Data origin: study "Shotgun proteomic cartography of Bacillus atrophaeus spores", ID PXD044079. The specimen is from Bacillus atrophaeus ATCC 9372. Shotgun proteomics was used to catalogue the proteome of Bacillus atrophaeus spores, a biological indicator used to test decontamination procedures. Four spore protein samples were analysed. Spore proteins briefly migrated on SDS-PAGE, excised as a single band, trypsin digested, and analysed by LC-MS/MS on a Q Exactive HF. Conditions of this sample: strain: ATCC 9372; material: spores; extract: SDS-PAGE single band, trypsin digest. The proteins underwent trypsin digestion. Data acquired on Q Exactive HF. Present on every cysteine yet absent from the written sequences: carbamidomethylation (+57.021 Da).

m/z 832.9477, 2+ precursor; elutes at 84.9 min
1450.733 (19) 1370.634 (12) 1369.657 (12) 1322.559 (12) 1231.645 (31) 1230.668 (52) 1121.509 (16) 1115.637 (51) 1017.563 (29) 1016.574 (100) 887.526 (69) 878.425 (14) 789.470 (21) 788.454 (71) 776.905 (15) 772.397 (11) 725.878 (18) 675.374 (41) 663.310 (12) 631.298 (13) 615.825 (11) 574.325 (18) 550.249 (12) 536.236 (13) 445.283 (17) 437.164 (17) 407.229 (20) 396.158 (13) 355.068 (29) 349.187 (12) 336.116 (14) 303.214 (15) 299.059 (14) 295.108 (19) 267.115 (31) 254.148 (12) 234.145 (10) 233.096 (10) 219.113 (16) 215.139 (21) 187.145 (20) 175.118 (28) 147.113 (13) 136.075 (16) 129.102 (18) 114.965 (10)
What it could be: {"LTGYDVEVITEAAKR": "99%"}
Mods: none
Molecular formula: C73H121N19O25
Calculated monoisotopic mass: 1663.8781 Da
Precursor error: +1.6 ppm
Matched intensity: 59%
Protein match: Cystine ABC transporter (Substrate-binding lipoprotein) (BATR1942_20480, A0ABM5M4V6)
Protein positions: 68-82
Organism: Bacillus atrophaeus
Stretches of unproven order: L1-T2, G3-Y4
Annotation:
175.118  y1
303.214  y2
445.283  y4
574.325  y5
675.374  y6
788.454  y7
887.526  y8
1016.574  y9
1115.637  y10
1230.668  y11
1450.733  y13
725.878  y13++
215.139  b2
550.249  b5
254.148  b3-H2O
631.298  b6-H2O
187.145  a2
336.116  internal-GYD
437.164  internal-TGYD
136.075  imm Y